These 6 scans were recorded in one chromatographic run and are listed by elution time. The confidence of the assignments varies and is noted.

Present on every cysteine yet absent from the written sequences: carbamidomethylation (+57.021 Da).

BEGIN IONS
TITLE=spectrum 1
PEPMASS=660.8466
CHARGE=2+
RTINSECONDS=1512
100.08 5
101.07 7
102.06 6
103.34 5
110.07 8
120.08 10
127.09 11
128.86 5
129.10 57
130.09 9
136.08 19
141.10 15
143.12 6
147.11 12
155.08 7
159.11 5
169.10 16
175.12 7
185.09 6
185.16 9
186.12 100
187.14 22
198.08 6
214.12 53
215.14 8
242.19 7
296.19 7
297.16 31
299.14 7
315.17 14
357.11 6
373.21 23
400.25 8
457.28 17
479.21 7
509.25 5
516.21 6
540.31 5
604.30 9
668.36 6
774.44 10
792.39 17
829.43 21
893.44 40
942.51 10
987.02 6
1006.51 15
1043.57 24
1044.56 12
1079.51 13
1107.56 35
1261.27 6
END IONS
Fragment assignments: {"127.09": "int. GP-CO", "129.10": "y1-H2O", "130.09": "y1-NH3", "147.11": "y1", "155.08": "int. GP", "186.12": "a2", "187.14": "int. TI-CO", "214.12": "b2", "215.14": "int. TI", "297.16": "b3-H2O", "315.17": "b3", "400.25": "y4", "457.28": "y5", "540.31": "y6-CH4SO", "604.30": "y6", "792.39": "y8", "829.43": "y9-CH4SO", "893.44": "y9", "1006.51": "y10", "1043.57": "y11-CH4SO", "1107.56": "y11"}
Peptide candidates: {"NVTITSTM(+15.99)GPGVK": "secure"}
Modifications: oxidation on M8
Chemical formula: C55H97N15O20S
Mass error: +2.4 ppm
Share of listed intensity explained: 66%
Cleavages seen: 8 of 12
Protein match: Large ribosomal subunit protein uL1 (rplA, B0MHB1)

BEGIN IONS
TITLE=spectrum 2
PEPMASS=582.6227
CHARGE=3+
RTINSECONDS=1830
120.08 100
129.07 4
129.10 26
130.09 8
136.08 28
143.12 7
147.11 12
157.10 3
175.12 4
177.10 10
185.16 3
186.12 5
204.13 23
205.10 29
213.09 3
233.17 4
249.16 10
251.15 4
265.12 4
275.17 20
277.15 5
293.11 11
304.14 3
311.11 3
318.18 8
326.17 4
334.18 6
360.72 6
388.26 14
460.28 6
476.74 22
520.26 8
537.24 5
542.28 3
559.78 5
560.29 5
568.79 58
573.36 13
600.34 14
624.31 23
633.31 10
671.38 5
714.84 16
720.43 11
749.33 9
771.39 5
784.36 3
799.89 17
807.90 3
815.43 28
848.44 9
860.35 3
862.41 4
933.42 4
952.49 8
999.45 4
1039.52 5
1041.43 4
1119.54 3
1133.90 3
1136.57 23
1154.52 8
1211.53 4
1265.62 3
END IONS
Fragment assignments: {"120.08": "imm(F)", "129.07": "int. AG", "129.10": "y1-H2O", "130.09": "y1-NH3", "136.08": "imm(Y)", "147.11": "y1", "177.10": "a2", "186.12": "y2-H2O", "204.13": "y2", "205.10": "b2", "213.09": "int. PD", "249.16": "int. LY-CO", "265.12": "int. YE-CO", "275.17": "y3", "277.15": "int. LY", "293.11": "int. YE", "318.18": "b3", "326.17": "int. PDI", "334.18": "int. GLY", "388.26": "y4", "476.74": "y10²⁺", "520.26": "y11²⁺", "559.78": "y12-H2O²⁺", "560.29": "y12-H2O²⁺ isotope", "568.79": "y12²⁺", "600.34": "y6", "624.31": "y13-H2O²⁺", "633.31": "y13²⁺", "671.38": "y7", "714.84": "y14²⁺", "771.39": "y15²⁺", "799.89": "y16²⁺", "815.43": "y9", "952.49": "y10", "1039.52": "y11", "1119.54": "y12-NH3", "1136.57": "y12", "1265.62": "y13"}
Peptide candidates: {"FGLYEPSHGSAPDIAGK": "secure"}
Modifications: none
Chemical formula: C79H116N20O25
Mass error: +2.4 ppm
Share of listed intensity explained: 81%
Cleavages seen: 14 of 16
Protein match: 3-isopropylmalate dehydrogenase (leuB, B0MCE2)

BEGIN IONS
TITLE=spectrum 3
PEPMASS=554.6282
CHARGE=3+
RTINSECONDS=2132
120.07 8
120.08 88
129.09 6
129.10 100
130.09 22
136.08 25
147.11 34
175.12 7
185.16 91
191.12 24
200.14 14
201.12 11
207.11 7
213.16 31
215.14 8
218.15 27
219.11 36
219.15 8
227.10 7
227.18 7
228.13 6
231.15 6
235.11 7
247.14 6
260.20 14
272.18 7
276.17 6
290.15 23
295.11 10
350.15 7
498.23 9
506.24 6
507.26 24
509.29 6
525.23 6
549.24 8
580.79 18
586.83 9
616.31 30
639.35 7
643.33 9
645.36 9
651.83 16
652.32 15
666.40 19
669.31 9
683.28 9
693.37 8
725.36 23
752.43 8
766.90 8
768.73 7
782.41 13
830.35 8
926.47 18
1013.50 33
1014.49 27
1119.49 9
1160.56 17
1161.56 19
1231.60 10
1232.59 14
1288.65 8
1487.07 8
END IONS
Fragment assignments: {"120.08": "imm(F)", "129.10": "y1-H2O", "130.09": "y1-NH3", "147.11": "y1", "185.16": "a2", "191.12": "int. FA-CO", "200.14": "y2-H2O", "201.12": "y2-NH3", "207.11": "int. FS-CO", "213.16": "b2", "218.15": "y2", "219.11": "int. FA", "235.11": "int. FS", "290.15": "int. FAA", "507.26": "y10²⁺", "580.79": "y11²⁺", "616.31": "y12²⁺", "645.36": "y6", "651.83": "y13²⁺", "725.36": "y14²⁺", "782.41": "y7", "926.47": "y9", "1013.50": "y10", "1160.56": "y11", "1161.56": "y11 isotope", "1231.60": "y12", "1232.59": "y12 isotope"}
Peptide candidates: {"LVFAAFSGSHQDAIAK": "secure"}
Modifications: none
Chemical formula: C76H116N20O22
Mass error: +3.3 ppm
Share of listed intensity explained: 69%
Cleavages seen: 10 of 15

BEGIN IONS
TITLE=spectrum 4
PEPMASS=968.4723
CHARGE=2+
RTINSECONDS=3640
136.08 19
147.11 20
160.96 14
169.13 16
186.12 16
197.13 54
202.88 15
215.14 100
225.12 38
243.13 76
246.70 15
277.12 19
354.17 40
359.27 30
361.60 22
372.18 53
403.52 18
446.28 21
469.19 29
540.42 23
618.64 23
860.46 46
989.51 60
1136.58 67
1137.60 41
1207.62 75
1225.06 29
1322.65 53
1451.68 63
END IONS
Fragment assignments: {"147.11": "y1", "215.14": "a2", "225.12": "b2-H2O", "243.13": "b2", "277.12": "int. FE", "354.17": "b3-H2O", "359.27": "y3", "372.18": "b3", "860.46": "y8", "989.51": "y9", "1136.58": "y10", "1207.62": "y11", "1322.65": "y12", "1451.68": "y13"}
Peptide candidates: {"EIELEDAFENMGAQIVK": "uncertain", "EIELEDAFENMGAQLVK": "uncertain"}

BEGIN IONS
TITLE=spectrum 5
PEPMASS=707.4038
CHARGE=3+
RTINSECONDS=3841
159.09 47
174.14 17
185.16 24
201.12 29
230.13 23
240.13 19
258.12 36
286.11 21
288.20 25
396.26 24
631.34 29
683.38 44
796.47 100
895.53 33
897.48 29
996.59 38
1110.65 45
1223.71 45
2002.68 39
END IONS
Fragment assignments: {"159.09": "imm(W)", "201.12": "int. TV", "230.13": "a2", "258.12": "b2", "683.38": "y6", "796.47": "y7", "895.53": "y8", "897.48": "b8", "996.59": "y9", "1223.71": "y11"}
Peptide candidates: {"WAEQGVLLLNTVLTVQAHK": "probable"}
Modifications: none
Chemical formula: C97H158N26O27
Mass error: +5.0 ppm
Share of listed intensity explained: 63%
Cleavages seen: 6 of 18
Protein match: Uracil-DNA glycosylase (ung, B0MIJ6)

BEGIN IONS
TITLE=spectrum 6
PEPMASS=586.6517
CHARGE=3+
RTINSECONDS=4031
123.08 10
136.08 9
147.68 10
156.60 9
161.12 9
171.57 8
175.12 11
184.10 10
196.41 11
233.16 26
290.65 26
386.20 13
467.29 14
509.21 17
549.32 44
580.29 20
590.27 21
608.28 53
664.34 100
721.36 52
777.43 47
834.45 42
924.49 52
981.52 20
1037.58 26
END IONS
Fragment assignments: {"175.12": "y1", "509.21": "b4", "549.32": "y4", "580.29": "a5", "590.27": "b5-H2O", "608.28": "b5", "664.34": "y5", "721.36": "b6", "777.43": "y6", "834.45": "b7", "924.49": "y7", "981.52": "b8", "1037.58": "y8"}
Peptide candidates: {"EHQNVLLFIDNIFR": "secure"}
Modifications: none
Chemical formula: C81H124N22O22
Mass error: +4.1 ppm
Share of listed intensity explained: 77%
Cleavages seen: 8 of 13
Protein match: ATP synthase subunit beta (atpD, B0MJ77)

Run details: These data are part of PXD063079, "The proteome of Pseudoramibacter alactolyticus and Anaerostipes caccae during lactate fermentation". The study's record names Anaerostipes caccae and Pseudoramibacter alactolyticus. Sample details: material: cells; time: mid-exponential phase. Proteins were cut into peptides with trypsin. Precursors were fragmented using HCD; instrument: Q Exactive.